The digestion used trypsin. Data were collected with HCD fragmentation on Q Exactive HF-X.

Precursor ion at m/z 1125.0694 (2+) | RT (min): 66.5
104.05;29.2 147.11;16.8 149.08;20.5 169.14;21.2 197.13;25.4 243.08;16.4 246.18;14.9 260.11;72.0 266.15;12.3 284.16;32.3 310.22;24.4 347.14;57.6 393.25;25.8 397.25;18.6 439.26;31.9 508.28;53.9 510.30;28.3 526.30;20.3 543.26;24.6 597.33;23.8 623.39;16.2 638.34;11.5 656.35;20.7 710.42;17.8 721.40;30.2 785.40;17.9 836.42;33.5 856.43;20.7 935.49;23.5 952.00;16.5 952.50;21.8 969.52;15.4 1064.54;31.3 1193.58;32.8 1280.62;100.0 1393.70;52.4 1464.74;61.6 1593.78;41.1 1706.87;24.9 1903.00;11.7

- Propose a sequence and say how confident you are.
  MQSPVLEALSEEVDNVDFVK, confident

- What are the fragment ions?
  147.11 = y1, 246.18 = y2, 393.25 = y3, 508.28 = y4, 721.40 = y6, 836.42 = y7, 935.49 = y8, 1064.54 = y9, 1193.58 = y10, 1280.62 = y11, 1393.70 = y12, 1464.74 = y13, 1593.78 = y14, 1706.87 = y15, 1903.00 = y17, 952.00 = y17^2, 260.11 = b2, 347.14 = b3, 543.26 = b5, 656.35 = b6, 785.40 = b7, 856.43 = b8, 969.52 = b9, 243.08 = b2-NH3, 638.34 = b6-H2O, 952.50 = b9-NH3, 169.14 = PV-CO internal, 197.13 = PV internal, 266.15 = SPV-H2O internal, 284.16 = SPV internal, 310.22 = PVL internal, 397.25 = SPVL internal, 439.26 = PVLE internal, 510.30 = PVLEA internal, 623.39 = PVLEAL internal, 104.05 = immonium M

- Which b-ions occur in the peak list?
  b2, b3, b5, b6, b7, b8 and b9.

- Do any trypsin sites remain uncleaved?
  Count: 0.